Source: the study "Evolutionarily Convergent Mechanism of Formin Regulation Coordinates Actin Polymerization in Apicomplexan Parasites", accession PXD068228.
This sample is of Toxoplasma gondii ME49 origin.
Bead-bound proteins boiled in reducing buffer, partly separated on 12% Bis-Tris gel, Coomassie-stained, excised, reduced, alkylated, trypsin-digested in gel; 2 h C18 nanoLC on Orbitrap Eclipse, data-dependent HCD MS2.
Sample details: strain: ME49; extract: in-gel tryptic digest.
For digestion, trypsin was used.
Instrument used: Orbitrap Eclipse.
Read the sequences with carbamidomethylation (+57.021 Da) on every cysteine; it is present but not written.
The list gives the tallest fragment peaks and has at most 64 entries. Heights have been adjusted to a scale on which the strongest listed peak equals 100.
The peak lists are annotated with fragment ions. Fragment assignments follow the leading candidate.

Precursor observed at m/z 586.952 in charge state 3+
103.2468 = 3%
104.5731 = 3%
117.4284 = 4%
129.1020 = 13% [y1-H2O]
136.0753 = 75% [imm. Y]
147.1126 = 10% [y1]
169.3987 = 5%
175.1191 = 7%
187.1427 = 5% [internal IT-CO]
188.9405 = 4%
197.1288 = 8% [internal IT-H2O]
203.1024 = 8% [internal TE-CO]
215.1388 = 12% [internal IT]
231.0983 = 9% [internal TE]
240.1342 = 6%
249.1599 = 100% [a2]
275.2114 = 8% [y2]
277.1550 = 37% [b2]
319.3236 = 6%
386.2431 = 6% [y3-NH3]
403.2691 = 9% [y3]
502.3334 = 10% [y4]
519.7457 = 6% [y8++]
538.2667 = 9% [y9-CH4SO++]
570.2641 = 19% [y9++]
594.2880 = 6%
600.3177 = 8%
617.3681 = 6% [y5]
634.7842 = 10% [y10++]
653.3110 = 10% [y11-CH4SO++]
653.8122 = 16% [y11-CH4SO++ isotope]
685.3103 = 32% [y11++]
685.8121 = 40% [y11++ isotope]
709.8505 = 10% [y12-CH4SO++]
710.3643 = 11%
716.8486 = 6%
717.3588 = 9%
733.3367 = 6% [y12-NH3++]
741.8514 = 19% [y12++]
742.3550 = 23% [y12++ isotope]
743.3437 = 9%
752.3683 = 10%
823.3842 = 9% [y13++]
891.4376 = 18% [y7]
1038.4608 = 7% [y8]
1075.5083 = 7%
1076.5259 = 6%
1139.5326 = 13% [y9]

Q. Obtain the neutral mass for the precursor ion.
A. Result 1757.834 Da; calc: (m/z − 1.00728) × 3.

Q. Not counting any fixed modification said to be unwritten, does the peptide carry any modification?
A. Yes, list oxidation on M7.

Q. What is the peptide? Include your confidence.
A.
1. LYITETM[Oxidation]NCDVQKK (99%)